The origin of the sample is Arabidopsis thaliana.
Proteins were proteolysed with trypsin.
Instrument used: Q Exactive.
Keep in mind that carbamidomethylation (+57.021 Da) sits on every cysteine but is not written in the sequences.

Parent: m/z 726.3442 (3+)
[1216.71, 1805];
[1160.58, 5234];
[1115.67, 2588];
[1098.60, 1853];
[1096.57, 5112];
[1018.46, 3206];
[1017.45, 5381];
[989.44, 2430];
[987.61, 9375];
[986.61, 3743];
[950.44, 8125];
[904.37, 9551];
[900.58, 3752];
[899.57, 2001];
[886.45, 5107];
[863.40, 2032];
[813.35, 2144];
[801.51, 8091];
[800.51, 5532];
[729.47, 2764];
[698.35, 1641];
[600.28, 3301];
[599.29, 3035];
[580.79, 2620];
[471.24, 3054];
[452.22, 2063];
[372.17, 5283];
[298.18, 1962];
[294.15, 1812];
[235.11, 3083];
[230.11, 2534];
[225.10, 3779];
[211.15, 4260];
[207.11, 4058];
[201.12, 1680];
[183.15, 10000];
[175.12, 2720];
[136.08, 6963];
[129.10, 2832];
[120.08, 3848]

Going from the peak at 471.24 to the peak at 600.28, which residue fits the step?
They sit 129.04 apart, and that matches glutamate (E) (residue mass 129.04).

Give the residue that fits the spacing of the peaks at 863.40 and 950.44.
The separation is 87.04, consistent with serine (S) at residue mass 87.03.

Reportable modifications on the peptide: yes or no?
Yes, the peptide carries oxidation on M18.

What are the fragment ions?
120.08 (Imm-F); 129.10 (y1-H2O); 136.08 (Imm-Y); 183.15 (internal LP-CO); 201.12 (internal IS); 207.11 (internal FS-CO); 211.15 (internal LP); 225.10 (b2); 235.11 (internal FS); 294.15 (y2); 298.18 (internal PIS); 372.17 (b3); 452.22 (y4); 471.24 (b4); 580.79 (y10++); 599.29 (y5); 600.28 (b5); 698.35 (y6-CH4SO); 863.40 (y7); 904.37 (b8); 950.44 (y8); 1017.45 (b9); 1096.57 (y10-CH4SO); 1160.58 (y10)

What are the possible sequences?
SHFVESCGLPISTYFSAM[+15.9949]K
Certainty: near certain, 99%

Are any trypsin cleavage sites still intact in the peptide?
There are none.

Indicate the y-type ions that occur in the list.
y2, y4, y5, y7, y8 and y10.